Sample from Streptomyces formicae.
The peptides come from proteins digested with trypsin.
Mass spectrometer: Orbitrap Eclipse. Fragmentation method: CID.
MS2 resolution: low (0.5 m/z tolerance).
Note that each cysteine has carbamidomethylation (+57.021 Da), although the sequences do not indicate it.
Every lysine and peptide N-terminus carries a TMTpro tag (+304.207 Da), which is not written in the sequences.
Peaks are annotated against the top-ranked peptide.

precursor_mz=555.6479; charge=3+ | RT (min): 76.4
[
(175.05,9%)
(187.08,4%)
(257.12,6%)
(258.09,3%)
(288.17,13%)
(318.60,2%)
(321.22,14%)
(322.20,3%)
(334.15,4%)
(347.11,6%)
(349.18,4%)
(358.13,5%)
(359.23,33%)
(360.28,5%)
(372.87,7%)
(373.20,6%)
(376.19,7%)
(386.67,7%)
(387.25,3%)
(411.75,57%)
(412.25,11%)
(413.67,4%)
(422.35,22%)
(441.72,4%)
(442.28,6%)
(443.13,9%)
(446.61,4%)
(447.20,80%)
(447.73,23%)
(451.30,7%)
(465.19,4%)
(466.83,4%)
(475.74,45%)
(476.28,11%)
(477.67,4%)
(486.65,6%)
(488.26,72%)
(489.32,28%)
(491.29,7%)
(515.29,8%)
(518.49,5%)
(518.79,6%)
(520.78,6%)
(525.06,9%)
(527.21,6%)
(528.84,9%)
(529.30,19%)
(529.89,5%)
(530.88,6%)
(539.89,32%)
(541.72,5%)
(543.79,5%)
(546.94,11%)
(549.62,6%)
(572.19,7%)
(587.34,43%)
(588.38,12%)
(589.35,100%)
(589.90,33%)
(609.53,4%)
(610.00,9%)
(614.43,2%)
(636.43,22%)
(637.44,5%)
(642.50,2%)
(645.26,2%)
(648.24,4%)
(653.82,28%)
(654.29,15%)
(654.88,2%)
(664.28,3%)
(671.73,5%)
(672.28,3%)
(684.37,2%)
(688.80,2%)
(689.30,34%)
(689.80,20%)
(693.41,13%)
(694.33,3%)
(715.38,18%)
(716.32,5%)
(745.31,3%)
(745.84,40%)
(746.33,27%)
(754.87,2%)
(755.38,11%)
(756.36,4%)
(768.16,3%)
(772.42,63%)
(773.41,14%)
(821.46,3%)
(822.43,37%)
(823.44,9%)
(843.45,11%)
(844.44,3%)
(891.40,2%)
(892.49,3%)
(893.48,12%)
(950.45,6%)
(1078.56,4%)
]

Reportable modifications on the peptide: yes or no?
No modifications to list.

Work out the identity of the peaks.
{"y1": 175.05, "y2": 288.17, "y3": 359.23, "y4": 488.26, "y5": 587.34, "y6": 715.38, "y7": 772.42, "y7(2+)": 386.67, "y8": 843.45, "y8(2+)": 422.35, "y10(2+)": 515.29, "b1": 376.19, "b3": 636.43, "b4": 693.41, "b5": 822.43, "b5(2+)": 411.75, "b6": 893.48, "b6(2+)": 447.20, "b7": 950.45, "b7(2+)": 475.74, "b8": 1078.56, "b8(2+)": 539.89, "b10(2+)": 653.82, "b11(2+)": 689.30, "b12(2+)": 745.84, "y7-NH3": 755.38, "y3 isotope": 360.28, "y5 isotope": 588.38, "b3 isotope": 637.44, "b4 isotope": 694.33, "y6 isotope": 716.32, "y7-NH3 isotope": 756.36, "y7 isotope": 773.41, "b5 isotope": 823.44, "y8 isotope": 844.44}

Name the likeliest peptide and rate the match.
1. AIFGEAGQVEALR (confidence 99%)